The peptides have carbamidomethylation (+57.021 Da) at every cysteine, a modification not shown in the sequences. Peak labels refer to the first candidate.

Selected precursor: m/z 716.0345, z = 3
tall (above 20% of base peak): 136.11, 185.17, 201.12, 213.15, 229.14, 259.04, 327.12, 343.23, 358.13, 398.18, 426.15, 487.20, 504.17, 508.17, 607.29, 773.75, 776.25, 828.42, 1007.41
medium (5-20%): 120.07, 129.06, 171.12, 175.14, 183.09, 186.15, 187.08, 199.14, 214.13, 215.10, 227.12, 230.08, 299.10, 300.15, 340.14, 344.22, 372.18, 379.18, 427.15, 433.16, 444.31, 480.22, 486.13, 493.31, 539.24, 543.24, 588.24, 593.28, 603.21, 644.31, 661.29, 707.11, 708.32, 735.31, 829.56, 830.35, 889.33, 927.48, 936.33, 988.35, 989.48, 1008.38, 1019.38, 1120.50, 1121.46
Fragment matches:
m/z 343.23: y3 +PVK
m/z 480.22: y4 +H
m/z 593.28: y5 +I
m/z 1007.41: y9
m/z 504.17: y9^2+
m/z 773.75: y14^2+
m/z 830.35: y15^2+ +I
m/z 229.14: b2 +DL
m/z 358.13: b3 +E
m/z 487.20: b4 +E
m/z 927.48: b8
m/z 129.06: y1-H2O
m/z 340.14: b3-H2O
m/z 201.12: a2
m/z 1008.38: y9 isotope
Best match: DLEEIPDN(deam)VIADLDIHPVK, fairly confident, 95%
Mods: deamidation on N8 | Explained intensity: 35% | Cleavages seen: 9 of 18 | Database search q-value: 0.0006 | Order not fixed by the main ion series: D1-L2, P6-N8, V9-I10, A11-D14, P17-K19

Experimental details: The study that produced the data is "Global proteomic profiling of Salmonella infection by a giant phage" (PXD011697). Taxonomy: Salmonella phage SPN3US. The protease used was trypsin. Analysis was carried out on Orbitrap Fusion Lumos. The fragment scans are low resolution (about ±0.5 m/z).